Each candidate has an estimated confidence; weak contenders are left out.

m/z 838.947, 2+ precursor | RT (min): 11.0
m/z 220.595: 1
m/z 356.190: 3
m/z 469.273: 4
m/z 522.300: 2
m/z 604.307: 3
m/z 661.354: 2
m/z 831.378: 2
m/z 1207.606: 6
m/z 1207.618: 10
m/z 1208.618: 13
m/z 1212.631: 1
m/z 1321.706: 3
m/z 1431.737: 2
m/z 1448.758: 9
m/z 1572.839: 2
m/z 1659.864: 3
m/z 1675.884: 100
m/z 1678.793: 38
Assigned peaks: 522.300 is y4 | 1208.618 is y10 | 1321.706 is y11 | 661.354 is y11 2+ | 356.190 is b3 | 469.273 is b4 | 1431.737 is y12-H2O
Sequence: NIQLP(ox)TNTEKAYLR
Reliability: doubtful, 35%
Lower-ranked matches: none of these (leaning, 65%)
Neutral mass: 1675.879 Da

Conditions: Digestion: trypsin. The fragmentation method was CID, and the measurements were made on timsTOF Pro.